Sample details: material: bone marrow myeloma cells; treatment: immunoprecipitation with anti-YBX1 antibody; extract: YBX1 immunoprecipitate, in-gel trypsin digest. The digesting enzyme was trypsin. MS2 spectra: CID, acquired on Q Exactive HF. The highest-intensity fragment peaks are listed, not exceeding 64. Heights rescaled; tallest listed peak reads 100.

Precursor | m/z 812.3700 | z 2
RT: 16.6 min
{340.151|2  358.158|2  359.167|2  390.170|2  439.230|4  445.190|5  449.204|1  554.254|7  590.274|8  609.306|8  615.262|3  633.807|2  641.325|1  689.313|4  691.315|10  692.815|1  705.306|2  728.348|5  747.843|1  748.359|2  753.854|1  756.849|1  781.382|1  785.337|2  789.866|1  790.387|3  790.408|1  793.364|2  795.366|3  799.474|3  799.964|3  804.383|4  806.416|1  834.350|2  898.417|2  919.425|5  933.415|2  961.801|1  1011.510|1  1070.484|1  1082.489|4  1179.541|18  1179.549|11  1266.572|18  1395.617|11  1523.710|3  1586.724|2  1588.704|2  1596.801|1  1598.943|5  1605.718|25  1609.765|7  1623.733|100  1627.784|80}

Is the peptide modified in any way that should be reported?
The answer is no.

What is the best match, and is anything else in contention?
EVESPYEVHDYTR [99%]

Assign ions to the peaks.
439.23 = y3 | 554.25 = y4 | 691.32 = y5 | 790.39 = y6 | 919.43 = y7 | 1082.49 = y8 | 1179.54 = y9 | 590.27 = y9 2+ | 1266.57 = y10 | 1395.62 = y11 | 747.84 = y12 2+ | 358.16 = b3 | 445.19 = b4 | 705.31 = b6 | 834.35 = b7 | 933.42 = b8 | 1070.48 = b9 | 689.31 = y11-H2O 2+ | 340.15 = b3-H2O | 1623.73 = parent